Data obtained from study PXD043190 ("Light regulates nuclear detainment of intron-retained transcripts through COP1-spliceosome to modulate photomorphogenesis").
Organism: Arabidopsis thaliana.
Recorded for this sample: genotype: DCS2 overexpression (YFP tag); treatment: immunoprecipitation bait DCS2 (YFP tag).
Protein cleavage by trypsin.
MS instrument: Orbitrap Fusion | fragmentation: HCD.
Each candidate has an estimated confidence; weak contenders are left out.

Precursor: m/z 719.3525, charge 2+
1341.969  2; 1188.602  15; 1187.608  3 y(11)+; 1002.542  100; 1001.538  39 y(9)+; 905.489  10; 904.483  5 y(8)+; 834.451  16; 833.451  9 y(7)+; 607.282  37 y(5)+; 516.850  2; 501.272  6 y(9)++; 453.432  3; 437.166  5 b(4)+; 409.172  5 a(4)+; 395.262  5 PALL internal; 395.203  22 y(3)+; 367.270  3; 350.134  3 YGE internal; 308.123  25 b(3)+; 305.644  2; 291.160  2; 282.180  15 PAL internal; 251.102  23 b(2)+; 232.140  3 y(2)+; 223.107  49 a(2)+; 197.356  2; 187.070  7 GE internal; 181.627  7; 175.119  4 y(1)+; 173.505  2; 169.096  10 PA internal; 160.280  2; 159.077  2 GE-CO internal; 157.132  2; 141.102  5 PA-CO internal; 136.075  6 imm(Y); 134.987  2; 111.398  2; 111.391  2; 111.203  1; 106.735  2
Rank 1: SYGEPALLPDYGR - very high, 99%
Formula: C65H96N16O21 | Theoretical neutral mass: 1436.6936 Da | Precursor error: -2.2 ppm | Intensity explained: 62% | Backbone bonds with an ion: 9 of 12 | Cleavage: one end was not made by the enzyme